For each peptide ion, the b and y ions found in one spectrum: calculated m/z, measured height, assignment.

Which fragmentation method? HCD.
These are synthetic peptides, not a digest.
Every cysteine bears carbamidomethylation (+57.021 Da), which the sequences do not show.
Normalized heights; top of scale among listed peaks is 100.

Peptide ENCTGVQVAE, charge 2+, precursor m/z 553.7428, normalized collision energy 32
(148.060 90) "y1"
(219.098 100) "y2"
(562.193 16) "b5"
(661.261 30) "b6"
(789.320 38) "b7"

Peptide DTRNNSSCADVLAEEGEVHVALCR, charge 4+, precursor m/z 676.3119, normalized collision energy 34
(175.119 64) "y1"
(335.150 12) "y2"
(373.183 8) "b3"
(378.203 33) "y6 2+"
(427.737 10) "y7 2+"
(448.234 18) "y3"
(519.271 75) "y4"
(520.769 22) "y9 2+"
(561.217 14) "b10 2+"
(585.290 42) "y10 2+"
(601.269 20) "b5"
(618.339 53) "y5"
(649.812 45) "y11 2+"
(685.330 100) "y12 2+"
(688.301 17) "b6"
(741.872 50) "y13 2+"
(755.398 90) "y6"
(775.333 30) "b7"
(854.466 40) "y7"
(983.509 10) "y8"
(1040.531 47) "y9"
(1121.428 87) "b10"
(1169.573 33) "y10"
(1220.496 18) "b11"
(1298.616 13) "y11"

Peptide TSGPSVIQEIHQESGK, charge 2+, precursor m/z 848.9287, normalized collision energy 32
(147.113 6) "y1"
(189.087 2) "b2"
(204.134 10) "y2"
(246.108 2) "b3"
(291.166 26) "y3"
(420.209 12) "y4"
(430.193 5) "b5"
(529.262 13) "b6"
(548.267 24) "y5"
(584.801 4) "y10 2+"
(634.336 4) "y11 2+"
(642.346 5) "b7"
(677.852 2) "y12 2+"
(685.326 55) "y6"
(726.378 43) "y13 2+"
(754.889 58) "y14 2+"
(770.404 3) "b8"
(798.405 40) "y15 2+"
(798.410 40) "y7"
(899.447 6) "b9"
(927.453 36) "y8"
(1012.531 4) "b10"
(1055.512 60) "y9"
(1149.590 6) "b11"
(1168.596 100) "y10"
(1267.664 16) "y11"
(1277.648 4) "b12"
(1354.696 12) "y12"
(1406.691 6) "b13"
(1451.749 4) "y13"
(1493.723 1) "b14"
(1508.770 4) "y14"

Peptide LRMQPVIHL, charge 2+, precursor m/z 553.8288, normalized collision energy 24
(132.102 8) "y1"
(269.161 49) "y2"
(382.245 5) "y3"
(488.281 100) "b8 2+"
(497.287 21) "y8 2+"
(725.413 14) "b6"
(838.497 84) "b7"

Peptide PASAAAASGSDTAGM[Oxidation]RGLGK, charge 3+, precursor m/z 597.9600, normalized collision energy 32
(147.113 14) "y1"
(169.097 74) "b2"
(204.134 22) "y2"
(256.129 45) "b3"
(327.166 32) "b4"
(374.240 6) "y4"
(398.203 28) "b5"
(403.221 5) "y8 2+"
(453.745 17) "y9 2+"
(469.241 16) "b6"
(511.258 7) "y10 2+"
(540.278 10) "b7"
(554.774 5) "y11 2+"
(583.285 14) "y12 2+"
(626.801 49) "y13 2+"
(627.310 25) "b8"
(662.320 61) "y14 2+"
(697.838 72) "y15 2+"
(733.357 75) "y16 2+"
(734.398 27) "y7"
(768.875 31) "y17 2+"
(805.435 17) "y8"
(812.391 100) "y18 2+"
(847.910 58) "y19 2+"
(886.390 6) "b11"
(906.483 19) "y9"
(1021.510 12) "y10"
(1108.542 7) "y11"
(1165.563 18) "y12"
(1252.595 21) "y13"
(1323.632 14) "y14"
(1394.669 6) "y15"

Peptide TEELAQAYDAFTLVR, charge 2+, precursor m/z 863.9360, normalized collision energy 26
(175.119 10) "y1"
(231.098 41) "b2"
(274.187 6) "y2"
(360.140 72) "b3"
(387.271 8) "y3"
(473.224 33) "b4"
(488.319 16) "y4"
(544.261 21) "b5"
(592.309 3) "y10 2+"
(627.828 2) "y11 2+"
(635.388 13) "y5"
(672.320 11) "b6"
(684.370 1) "y12 2+"
(706.425 22) "y6"
(743.357 17) "b7"
(748.891 3) "y13 2+"
(821.452 40) "y7"
(906.420 2) "b8"
(984.515 90) "y8"
(1021.447 1) "b9"
(1055.552 100) "y9"
(1092.484 2) "b10"
(1183.611 82) "y10"
(1239.553 1) "b11"
(1254.648 58) "y11"
(1367.732 13) "y12"
(1496.774 4) "y13"

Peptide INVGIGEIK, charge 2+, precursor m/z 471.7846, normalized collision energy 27
(147.113 6) "y1"
(228.134 99) "b2"
(260.197 16) "y2"
(327.203 10) "b3"
(358.221 2) "y7 2+"
(384.224 4) "b4"
(389.239 1) "y3"
(415.243 1) "y8 2+"
(446.261 34) "y4"
(497.308 1) "b5"
(559.345 19) "y5"
(616.366 100) "y6"
(683.372 2) "b7"
(715.435 96) "y7"
(829.478 64) "y8"

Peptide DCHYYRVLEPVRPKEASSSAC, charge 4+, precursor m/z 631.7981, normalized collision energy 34
(179.048 100) "y1"
(250.086 12) "y2"
(276.065 4) "b2"
(337.118 1) "y3"
(413.124 7) "b3"
(448.179 6) "b6 2+"
(497.714 6) "b7 2+"
(530.261 1) "b12 3+"
(554.256 6) "b8 2+"
(576.187 2) "b4"
(605.310 1) "b14 3+"
(618.777 11) "b9 2+"
(648.325 1) "b15 3+"
(650.335 1) "y17 3+"
(672.004 2) "b16 3+"
(701.014 2) "b17 3+"
(704.690 1) "y18 3+"
(709.341 2) "y13 2+"
(730.025 2) "b18 3+"
(750.376 2) "y19 3+"
(759.036 4) "b19 3+"
(782.715 3) "b20 3+"
(794.888 2) "b12 2+"
(971.983 1) "b15 2+"
(1007.502 1) "b16 2+"
(1051.018 1) "b17 2+"
(1107.504 1) "b8"
(1236.547 2) "b9"

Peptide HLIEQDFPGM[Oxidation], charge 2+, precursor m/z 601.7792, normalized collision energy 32
(166.053 29) "y1"
(223.075 24) "y2"
(251.150 17) "b2"
(311.171 1) "b5 2+"
(320.127 100) "y3"
(364.234 11) "b3"
(368.685 1) "b6 2+"
(467.196 3) "y4"
(493.277 8) "b4"
(621.336 6) "b5"
(736.362 38) "b6"
(883.431 30) "b7"
(1037.505 4) "b9"

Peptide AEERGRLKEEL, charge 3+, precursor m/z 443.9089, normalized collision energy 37
(132.102 100) "y1"
(201.087 20) "b2"
(350.180 18) "b6 2+"
(406.722 11) "b7 2+"
(470.770 52) "b8 2+"
(500.799 92) "y8 2+"
(518.282 6) "y4"
(535.291 46) "b9 2+"
(565.320 50) "y9 2+"
(599.812 43) "b10 2+"
(629.841 7) "y10 2+"
(812.437 5) "b7"

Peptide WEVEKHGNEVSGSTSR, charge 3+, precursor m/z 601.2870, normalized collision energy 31
(175.119 11) "y1"
(316.129 25) "b2"
(363.199 4) "y3"
(415.198 3) "b3"
(450.231 7) "y4"
(507.252 29) "y5"
(544.240 5) "b4"
(555.254 8) "b9 2+"
(565.763 36) "y11 2+"
(594.284 100) "y6"
(604.788 3) "b10 2+"
(629.810 18) "y12 2+"
(648.304 3) "b11 2+"
(672.335 3) "b5"
(676.815 4) "b12 2+"
(693.353 27) "y7"
(694.332 22) "y13 2+"
(743.866 73) "y14 2+"
(808.387 36) "y15 2+"
(809.394 3) "b6"
(822.395 13) "y8"
(936.438 7) "y9"
(993.460 29) "y10"
(1109.501 3) "b9"
(1130.518 17) "y11"

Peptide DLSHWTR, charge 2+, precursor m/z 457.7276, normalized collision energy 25
(175.119 8) "y1"
(229.118 24) "b2"
(276.167 15) "y2"
(300.156 47) "y4 2+"
(316.150 5) "b3"
(343.672 100) "y5 2+"
(400.214 34) "y6 2+"
(453.209 11) "b4"
(462.246 54) "y3"
(599.305 31) "y4"
(639.289 3) "b5"
(686.337 64) "y5"
(740.336 2) "b6"

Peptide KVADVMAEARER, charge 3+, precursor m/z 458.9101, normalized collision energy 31
(175.119 8) "y1"
(228.171 3) "b2"
(230.635 1) "y3 2+"
(266.154 13) "y4 2+"
(299.208 1) "b3"
(304.162 1) "y2"
(330.675 1) "y5 2+"
(366.193 1) "y6 2+"
(414.235 1) "b4"
(431.714 5) "y7 2+"
(460.263 1) "y3"
(481.248 32) "y8 2+"
(513.303 1) "b5"
(531.300 2) "y4"
(538.761 12) "y9 2+"
(574.280 100) "y10 2+"
(600.806 1) "b11 2+"
(623.814 66) "y11 2+"
(660.342 1) "y5"
(731.379 1) "y6"
(844.423 1) "b8"
(862.420 1) "y7"
(961.488 1) "y8"
(1076.515 1) "y9"